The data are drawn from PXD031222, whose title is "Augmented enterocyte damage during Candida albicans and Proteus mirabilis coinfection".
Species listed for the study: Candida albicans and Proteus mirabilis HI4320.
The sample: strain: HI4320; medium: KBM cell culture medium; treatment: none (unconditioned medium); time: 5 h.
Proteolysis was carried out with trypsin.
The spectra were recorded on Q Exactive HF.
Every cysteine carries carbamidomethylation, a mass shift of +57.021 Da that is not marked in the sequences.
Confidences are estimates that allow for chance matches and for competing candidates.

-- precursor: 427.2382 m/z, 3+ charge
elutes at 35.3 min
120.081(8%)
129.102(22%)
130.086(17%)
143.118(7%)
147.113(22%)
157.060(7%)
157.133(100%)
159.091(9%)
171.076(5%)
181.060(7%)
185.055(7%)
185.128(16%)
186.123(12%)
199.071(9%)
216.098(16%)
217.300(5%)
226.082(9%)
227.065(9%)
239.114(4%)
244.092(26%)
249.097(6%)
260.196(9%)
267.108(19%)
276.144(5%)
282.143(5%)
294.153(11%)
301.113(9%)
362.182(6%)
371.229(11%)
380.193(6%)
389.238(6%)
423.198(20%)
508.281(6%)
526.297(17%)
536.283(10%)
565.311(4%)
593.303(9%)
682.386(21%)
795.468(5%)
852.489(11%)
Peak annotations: y1 = 147.113 | y2 = 260.196 | y3 = 389.238 | y4 = 526.297 | y6 = 682.386 | y7 = 795.468 | y8 = 852.489 | b2 = 185.128 | y1-18 = 129.102 | y1-17 = 130.086 | y3-18 = 371.229 | y4-18 = 508.281 | b3-17 = 282.143 | a2 = 157.133 | int. NE-28 = 216.098 | int. NE-18 = 226.082 | int. HE-28 = 239.114 | int. NE = 244.092 | int. HE-18 = 249.097 | int. HE = 267.108 | int. GVH = 294.153 | int. NEG = 301.113 | int. HEL-18 = 362.182 | int. HEL = 380.193 | int. GVHE = 423.198
Best hit: AINEGLGVHELK (near certain, 99%)
Calculated mass: 1278.6932 Da | Precursor mass error: -0.3 ppm | Bonds covered: 8 of 11 | Source protein: Plasmid stability/partitioning protein (PMIP34, B1VJ75) | Protein's organism: Proteus mirabilis | Measured neutral mass: 1278.693 Da